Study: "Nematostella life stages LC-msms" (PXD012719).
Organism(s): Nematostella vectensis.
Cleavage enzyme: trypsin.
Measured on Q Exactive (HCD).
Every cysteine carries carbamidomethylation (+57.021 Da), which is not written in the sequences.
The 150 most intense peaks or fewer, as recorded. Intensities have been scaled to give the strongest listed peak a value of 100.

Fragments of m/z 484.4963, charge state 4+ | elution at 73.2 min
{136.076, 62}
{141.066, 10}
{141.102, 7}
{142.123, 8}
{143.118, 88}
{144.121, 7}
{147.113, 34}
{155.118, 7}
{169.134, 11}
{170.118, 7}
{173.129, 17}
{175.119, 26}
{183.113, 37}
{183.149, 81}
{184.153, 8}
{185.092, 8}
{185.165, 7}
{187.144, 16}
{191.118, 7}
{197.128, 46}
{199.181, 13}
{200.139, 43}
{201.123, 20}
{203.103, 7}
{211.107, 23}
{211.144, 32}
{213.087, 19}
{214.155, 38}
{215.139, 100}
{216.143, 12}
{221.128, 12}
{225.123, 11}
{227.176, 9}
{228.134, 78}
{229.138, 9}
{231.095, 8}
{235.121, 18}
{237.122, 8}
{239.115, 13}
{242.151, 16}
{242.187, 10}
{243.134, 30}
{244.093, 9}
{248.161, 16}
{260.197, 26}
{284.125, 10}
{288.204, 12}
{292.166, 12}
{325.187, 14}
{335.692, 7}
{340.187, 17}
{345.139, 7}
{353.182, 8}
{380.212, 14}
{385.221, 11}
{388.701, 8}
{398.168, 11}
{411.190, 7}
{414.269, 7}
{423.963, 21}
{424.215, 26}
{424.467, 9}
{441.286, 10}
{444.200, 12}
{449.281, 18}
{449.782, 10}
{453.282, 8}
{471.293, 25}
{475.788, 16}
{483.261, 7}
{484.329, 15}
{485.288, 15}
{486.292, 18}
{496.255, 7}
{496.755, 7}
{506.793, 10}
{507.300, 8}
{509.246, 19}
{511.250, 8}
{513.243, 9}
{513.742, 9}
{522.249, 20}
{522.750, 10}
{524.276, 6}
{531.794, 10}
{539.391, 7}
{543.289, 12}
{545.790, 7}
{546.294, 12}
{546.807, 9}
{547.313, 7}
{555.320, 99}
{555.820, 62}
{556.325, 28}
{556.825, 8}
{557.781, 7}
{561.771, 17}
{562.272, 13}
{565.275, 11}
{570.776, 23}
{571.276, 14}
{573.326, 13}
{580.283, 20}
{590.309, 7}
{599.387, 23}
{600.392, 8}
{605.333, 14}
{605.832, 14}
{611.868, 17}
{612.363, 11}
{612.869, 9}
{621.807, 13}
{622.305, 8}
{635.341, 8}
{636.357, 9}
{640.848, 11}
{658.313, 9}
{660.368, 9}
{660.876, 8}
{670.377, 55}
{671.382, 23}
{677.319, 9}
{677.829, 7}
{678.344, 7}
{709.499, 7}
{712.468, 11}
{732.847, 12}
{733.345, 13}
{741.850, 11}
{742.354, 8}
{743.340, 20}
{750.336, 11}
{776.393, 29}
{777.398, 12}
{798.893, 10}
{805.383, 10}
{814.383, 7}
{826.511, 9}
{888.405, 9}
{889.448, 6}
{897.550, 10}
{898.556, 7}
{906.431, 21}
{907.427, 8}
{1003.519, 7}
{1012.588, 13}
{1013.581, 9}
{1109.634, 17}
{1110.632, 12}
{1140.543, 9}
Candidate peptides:
1) ELPLEVNPHTFDSAHTK 0.99
Elemental formula: C86H131N23O28
Precursor error: +1.4 ppm
Backbone bonds with an ion: 12 of 16
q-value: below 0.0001
Protein match: Activating signal cointegrator 1 complex subunit 3 (NEMVEDRAFT_v1g88887, A7RPC5)
Position in protein: 1879-1895
Species: Nematostella vectensis
Precursor neutral mass: 1933.956 Da
Stretches of unproven order: E1-L2, E5-N7, S13-A14
Matched peaks:
y1	147.113
a2	215.139
a2 iso1	216.143
b2-H2O	225.123
b2	243.134
y2	248.161
b3	340.187
y3	385.221
y15^4	423.963
y15^4 iso1	424.215
y15^4 iso2	424.467
y9-H2O^2	513.243
y9-H2O^2 iso1	513.742
y9^2	522.249
y9^2 iso1	522.750
y5	543.289
y10-H2O^2	561.771
y10-H2O^2 iso1	562.272
y10^2	570.776
y10^2 iso1	571.276
y6	658.313
y13-H2O^2	732.847
y13-NH3^2	733.345
y13^2	741.850
y13^2 iso1	742.354
y7	805.383
y8	906.431
y8 iso1	907.427
y10	1140.543